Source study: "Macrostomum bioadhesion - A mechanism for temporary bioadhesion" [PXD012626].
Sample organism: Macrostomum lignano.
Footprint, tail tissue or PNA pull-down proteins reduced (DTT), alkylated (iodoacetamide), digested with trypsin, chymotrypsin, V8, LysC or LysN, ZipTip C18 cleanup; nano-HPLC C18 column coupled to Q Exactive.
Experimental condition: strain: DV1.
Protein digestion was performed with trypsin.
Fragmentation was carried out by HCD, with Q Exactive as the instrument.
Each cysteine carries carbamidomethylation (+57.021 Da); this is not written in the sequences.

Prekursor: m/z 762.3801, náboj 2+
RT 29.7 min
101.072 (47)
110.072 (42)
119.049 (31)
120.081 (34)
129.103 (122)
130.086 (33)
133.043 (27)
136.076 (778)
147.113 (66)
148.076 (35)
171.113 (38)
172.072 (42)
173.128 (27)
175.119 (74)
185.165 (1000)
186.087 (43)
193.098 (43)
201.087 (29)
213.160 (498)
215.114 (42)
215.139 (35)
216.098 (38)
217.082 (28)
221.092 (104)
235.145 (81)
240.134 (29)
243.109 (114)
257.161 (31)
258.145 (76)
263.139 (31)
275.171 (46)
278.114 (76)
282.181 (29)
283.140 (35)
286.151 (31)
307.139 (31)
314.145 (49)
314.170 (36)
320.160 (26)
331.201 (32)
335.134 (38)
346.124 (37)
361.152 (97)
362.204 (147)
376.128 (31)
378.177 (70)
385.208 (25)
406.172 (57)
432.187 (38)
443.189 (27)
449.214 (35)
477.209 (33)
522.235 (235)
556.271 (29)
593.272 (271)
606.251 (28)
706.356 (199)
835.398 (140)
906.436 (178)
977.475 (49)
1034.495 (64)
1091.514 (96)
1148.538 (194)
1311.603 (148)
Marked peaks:
mz,ion
101.072,imm(Q)
129.103,y1-H2O
130.086,y1-NH3
133.043,imm(C(cam))
136.076,imm(Y)
147.113,y1
172.072,int(GGG)
185.165,a2
186.087,int(GGA)
193.098,int(YG-CO)
201.087,int(AE)
213.160,b2
216.098,int(SQ)
221.092,int(YG)
235.145,int(VY-CO)
243.109,int(GGGA)
257.161,y2-H2O
258.145,y2-NH3
263.139,int(VY)
275.171,y2
278.114,int(YGG)
314.170,int(AEL)
320.160,int(VYG)
335.134,int(YGGG)
362.204,y3
376.128,int(CSQ)
385.208,int(AAEL)
522.235,y4
593.272,y5
706.356,y6
835.398,y7
906.436,y8
977.475,y9
1034.495,y10
1091.514,y11
1148.538,y12
1311.603,y13
ID: IVYGGGAAELACSQK
Confidence: 0.99
Mass error: +0.4 ppm
Intensity explained: 83%
Observed mass: 1522.746 Da